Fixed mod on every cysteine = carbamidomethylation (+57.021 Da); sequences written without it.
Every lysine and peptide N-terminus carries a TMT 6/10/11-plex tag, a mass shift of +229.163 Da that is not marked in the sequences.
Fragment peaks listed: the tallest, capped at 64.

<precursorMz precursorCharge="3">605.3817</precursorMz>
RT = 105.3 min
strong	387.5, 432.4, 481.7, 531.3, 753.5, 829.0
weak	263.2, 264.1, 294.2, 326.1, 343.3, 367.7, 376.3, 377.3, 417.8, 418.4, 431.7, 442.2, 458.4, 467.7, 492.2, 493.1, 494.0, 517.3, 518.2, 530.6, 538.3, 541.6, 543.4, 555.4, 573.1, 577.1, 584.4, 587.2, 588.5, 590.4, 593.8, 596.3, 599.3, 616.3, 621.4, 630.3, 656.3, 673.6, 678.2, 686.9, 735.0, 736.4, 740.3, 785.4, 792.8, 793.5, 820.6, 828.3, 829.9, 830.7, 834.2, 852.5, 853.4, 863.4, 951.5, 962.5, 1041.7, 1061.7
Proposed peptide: KFEVVPTLVPAR
Estimated probability: 0.99
Elemental formula: C80[13C]8H146N18[15N]2O20 | Mass error: +0.1 ppm | Cleavages seen: 9 of 11
Matched peaks: 326.1 = y3-NH3, 343.3 = y3, 432.4 = b3++, 442.2 = y4, 467.7 = y9-NH3++ or y9-H2O++, 481.7 = b4++, 531.3 = b5++, 538.3 = y5-NH3, 555.4 = y5, 599.3 = precursor-H2O+++, 656.3 = y6, 686.9 = b8++, 736.4 = b9++ or y7-NH3, 753.5 = y7, 785.4 = b10++, 820.6 = b11++, 852.5 = y8, 863.4 = b3, 951.5 = y9, 962.5 = b4, 1061.7 = b5

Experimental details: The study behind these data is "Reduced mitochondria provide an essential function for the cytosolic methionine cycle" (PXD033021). Material from Paratrimastix pyriformis was analysed. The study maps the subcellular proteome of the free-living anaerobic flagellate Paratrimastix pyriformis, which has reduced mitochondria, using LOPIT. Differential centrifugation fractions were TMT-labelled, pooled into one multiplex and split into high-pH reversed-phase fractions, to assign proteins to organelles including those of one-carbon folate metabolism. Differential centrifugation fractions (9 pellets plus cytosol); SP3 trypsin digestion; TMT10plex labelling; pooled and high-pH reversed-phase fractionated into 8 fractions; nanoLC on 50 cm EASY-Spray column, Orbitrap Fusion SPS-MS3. Experimental condition: material: cells; tmt channels: differential centrifugation subcellular fractions (LOPIT). The proteins had been digested by trypsin. MS/MS on Orbitrap Fusion, fragmentation by CID. Fragment masses are of low resolution, good to about 0.5 m/z.